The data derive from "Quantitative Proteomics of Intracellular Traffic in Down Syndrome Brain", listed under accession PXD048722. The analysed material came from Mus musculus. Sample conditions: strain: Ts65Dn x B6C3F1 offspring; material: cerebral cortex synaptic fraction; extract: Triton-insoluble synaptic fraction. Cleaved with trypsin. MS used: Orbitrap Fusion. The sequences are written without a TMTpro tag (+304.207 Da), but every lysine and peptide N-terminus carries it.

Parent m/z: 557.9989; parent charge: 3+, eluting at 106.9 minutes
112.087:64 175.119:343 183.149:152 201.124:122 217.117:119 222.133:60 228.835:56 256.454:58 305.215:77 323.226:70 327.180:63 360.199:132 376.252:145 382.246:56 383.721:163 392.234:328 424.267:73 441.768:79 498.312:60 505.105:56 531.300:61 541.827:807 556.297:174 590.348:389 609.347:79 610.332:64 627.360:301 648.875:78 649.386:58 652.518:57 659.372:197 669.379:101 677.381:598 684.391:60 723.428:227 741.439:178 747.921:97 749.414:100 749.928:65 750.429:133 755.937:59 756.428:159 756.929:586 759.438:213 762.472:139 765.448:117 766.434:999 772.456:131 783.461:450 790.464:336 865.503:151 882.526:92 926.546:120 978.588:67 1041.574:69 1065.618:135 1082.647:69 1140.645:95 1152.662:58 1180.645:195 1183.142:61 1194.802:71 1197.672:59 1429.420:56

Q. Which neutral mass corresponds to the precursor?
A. Neutral mass = 3 × (m/z − 1.00728) = 1670.975 Da.

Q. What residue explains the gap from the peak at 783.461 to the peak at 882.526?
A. The step is 99.065; valine (V) has residue mass 99.068 and matches it.

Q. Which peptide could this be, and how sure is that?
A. AVDSLVPIGRGQR
How sure: 99%
Next best: nothing close

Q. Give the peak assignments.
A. 766.434 (y7-NH3); 541.827 (y10²⁺); 677.381 (b4); 783.461 (y7); 590.348 (b3); 175.119 (y1); 790.464 (b5); 392.234 (y7²⁺); 659.372 (b4-H2O); 1180.645 (y11-NH3); 556.297 (y5-NH3); 383.721 (y7-NH3²⁺); 865.503 (y8-NH3); 376.252 (b1); 762.472 (a5); 1065.618 (y10-NH3); 360.199 (y3); 772.456 (b5-H2O); 201.124 (int(SL)); 669.379 (y6-NH3); 882.526 (y8); 609.347 (int(PIGRGQ)); 441.768 (y8²⁺); 648.875 (y12²⁺); 305.215 (tag ion); 424.267 (int(PIGR)); 1082.647 (y10); 978.588 (y9-NH3); 112.087 (R-NH3 immonium); 498.312 (y9²⁺); 1197.672 (y11); 649.386 (a4)

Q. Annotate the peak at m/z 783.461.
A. The ion at m/z 783.461 is y7, corresponding to the last 7 residues (PIGRGQR), charge 1+.

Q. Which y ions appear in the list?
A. y1, y3, y7, y8, y9, y10, y11 and y12.

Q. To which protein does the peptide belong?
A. ATP synthase F(1) complex subunit alpha, mitochondrial (Atp5f1a, Q03265), residues 195 to 207; the same sequence is also encoded elsewhere (other genes: 1).